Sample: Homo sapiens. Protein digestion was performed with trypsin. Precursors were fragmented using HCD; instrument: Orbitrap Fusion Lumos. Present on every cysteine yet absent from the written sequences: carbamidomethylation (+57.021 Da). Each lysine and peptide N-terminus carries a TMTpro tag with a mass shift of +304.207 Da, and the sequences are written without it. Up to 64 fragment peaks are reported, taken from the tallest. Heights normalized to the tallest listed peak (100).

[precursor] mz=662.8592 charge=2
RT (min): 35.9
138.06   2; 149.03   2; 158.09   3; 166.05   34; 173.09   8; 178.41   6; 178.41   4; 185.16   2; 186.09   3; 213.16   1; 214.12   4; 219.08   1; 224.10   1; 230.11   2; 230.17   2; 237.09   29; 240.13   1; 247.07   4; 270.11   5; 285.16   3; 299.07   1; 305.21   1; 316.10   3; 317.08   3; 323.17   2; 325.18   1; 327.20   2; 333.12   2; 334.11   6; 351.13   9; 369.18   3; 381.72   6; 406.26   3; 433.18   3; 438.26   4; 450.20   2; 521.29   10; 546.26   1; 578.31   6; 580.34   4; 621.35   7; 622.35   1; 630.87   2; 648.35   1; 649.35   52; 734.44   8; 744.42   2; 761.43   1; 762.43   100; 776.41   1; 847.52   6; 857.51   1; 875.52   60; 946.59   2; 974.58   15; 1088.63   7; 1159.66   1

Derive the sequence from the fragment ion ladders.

The precursor has m/z 662.8592 and charge 2+, which gives a neutral mass of 1323.704 Da.

The y-ion series, read from the C-terminus, with a start of 19.018 (water plus a proton):
y1 166.05: +147.03 = M(+15.99)
y2 237.09: +71.04 = A
y3 351.13: +114.04 = N
y4 450.20: +99.07 = V
Step from the final y ion to the whole peptide (MH+): 874.51 = unidentified residues

b series from the N-terminal end, starting value H+ (1.007):
b1 406.26: +405.25 = T with the terminal +304.21
b2 521.29: +115.03 = D
b3 578.31: +57.02 = G
b4 649.35: +71.04 = A
b5 762.43: +113.08 = L/I
b6 875.52: +113.09 = L/I
b7 974.58: +99.06 = V
b8 1088.63: +114.05 = N
b9 1159.66: +71.03 = A
Taking water and the last b ion from MH+ leaves 147.04 = M(+15.99)

TDGALLVNAM[Oxidation], calculated mass 1323.703 Da, is the peptide that was matched. Note that the steps do not separate L from I.

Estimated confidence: firm, 99%
Ion assignments: y(1) +M[Oxidation] 166.05; y(2) +A 237.09; y(3) +N 351.13; y(4) +V 450.20; b(1) +T 406.26; b(2) +D 521.29; b(3) +G 578.31; b(4) +A 649.35; b(5) +L 762.43; b(6) +L 875.52; b(7) +V 974.58; b(8) +N 1088.63; b(9) +A 1159.66; y(2)-CH4SO 173.09; y(2)-H2O 219.08; y(3)-H2O 333.12; y(3)-NH3 334.11; y(4)-NH3 433.18; y(5)-NH3 546.26; b(5)-H2O 744.42; b(6)-H2O 857.51; a(4) 621.35; a(5) 734.44; a(6) 847.52; a(7) 946.59; int(NA-CO) 158.09; int(LV-CO) 185.16; int(NA) 186.09; int(LV) 213.16; int(VN) 214.12; int(VNA) 285.16; int(LVN) 327.20; intact tag 305.21